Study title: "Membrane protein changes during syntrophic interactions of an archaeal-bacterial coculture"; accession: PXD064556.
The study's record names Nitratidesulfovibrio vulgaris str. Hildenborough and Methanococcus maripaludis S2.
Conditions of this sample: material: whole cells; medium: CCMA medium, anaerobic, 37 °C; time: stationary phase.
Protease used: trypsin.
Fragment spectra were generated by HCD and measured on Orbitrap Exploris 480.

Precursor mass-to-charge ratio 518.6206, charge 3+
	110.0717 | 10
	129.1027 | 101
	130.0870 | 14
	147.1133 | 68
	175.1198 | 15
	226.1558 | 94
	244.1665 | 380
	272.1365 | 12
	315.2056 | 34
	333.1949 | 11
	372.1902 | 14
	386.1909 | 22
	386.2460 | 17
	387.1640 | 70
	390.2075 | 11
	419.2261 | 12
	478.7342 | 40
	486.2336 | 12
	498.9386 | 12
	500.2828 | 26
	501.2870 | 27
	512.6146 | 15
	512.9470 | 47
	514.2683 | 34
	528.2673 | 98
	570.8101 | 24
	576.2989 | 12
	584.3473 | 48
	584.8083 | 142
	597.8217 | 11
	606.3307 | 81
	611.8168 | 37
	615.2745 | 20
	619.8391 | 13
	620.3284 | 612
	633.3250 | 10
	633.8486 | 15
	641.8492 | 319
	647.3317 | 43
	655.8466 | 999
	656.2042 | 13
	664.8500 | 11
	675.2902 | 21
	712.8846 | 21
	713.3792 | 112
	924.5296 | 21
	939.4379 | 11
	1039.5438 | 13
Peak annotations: 147.1133 is y1 +K, 244.1665 is y2 +P, 315.2056 is y3 +A, 386.2460 is y4 +A, 584.3473 is y11++, 272.1365 is b2 +RD, 387.1640 is b3 +D, 486.2336 is b4 +V, 615.2745 is b5 +E, 386.1909 is b6++ +R, 478.7342 is b8++ +GQ, 528.2673 is b9++ +V, 584.8083 is b10++ +L, 620.3284 is b11++ +A, 655.8466 is b12++ +A, 129.1027 is y1-H2O, 130.0870 is y1-NH3, 226.1558 is y2-H2O, 939.4379 is b8-NH3, 576.2989 is b10-NH3++, 611.8168 is b11-NH3++, 647.3317 is b12-NH3++, 512.6146 is prec-H2O+++, 512.9470 is prec-NH3+++
Leading candidate: RDDVERGQVLAAPK
Est. probability: 99%
Modifications: none | Molecular formula: C65H112N22O22 | Matched intensity: 77% | Protein match: Elongation factor Tu (tuf, Q727D5) | Protein's organism: Nitratidesulfovibrio vulgaris | Residues whose order the peaks leave open: R1-D2, G7-Q8